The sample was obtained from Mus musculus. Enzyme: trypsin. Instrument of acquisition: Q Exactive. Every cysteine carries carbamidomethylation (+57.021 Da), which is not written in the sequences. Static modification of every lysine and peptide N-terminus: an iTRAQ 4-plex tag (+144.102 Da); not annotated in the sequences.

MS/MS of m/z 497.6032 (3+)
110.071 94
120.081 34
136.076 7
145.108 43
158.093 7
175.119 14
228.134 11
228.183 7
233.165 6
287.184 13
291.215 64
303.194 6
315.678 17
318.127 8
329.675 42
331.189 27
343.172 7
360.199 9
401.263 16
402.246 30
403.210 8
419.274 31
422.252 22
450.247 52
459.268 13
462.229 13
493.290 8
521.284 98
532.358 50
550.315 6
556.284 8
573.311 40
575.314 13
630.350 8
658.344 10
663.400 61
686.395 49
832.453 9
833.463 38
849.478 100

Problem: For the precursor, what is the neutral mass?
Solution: Evaluating 3 × (m/z − 1.00728) gives 1489.788 Da.

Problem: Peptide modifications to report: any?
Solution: No, nothing to report.

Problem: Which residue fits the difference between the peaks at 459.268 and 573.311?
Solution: Observed difference: 114.043. Matching residue: asparagine (N). Residue mass: 114.043.

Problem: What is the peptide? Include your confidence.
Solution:
- AAYAHFLNVQGR, probability 0.99

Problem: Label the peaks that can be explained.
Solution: 175.12 [y_1], 360.20 [y_3], 459.27 [y_4], 573.31 [y_5], 686.40 [y_6], 833.46 [y_7], 287.18 [b_2], 450.25 [b_3], 521.28 [b_4], 658.34 [b_5], 329.68 [b_5 2+], 403.21 [b_6 2+], 158.09 [y_1-NH3], 343.17 [y_3-NH3], 556.28 [y_5-NH3], 422.25 [a_3], 493.29 [a_4], 630.35 [a_5], 228.13 [LN internal], 110.07 [imm(H)], 120.08 [imm(F)], 136.08 [imm(Y)], 145.11 [whole tag]

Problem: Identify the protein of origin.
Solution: Iron-sulfur cluster assembly factor IBA57, mitochondrial (Iba57, Q8CAK1), residues 94 to 105.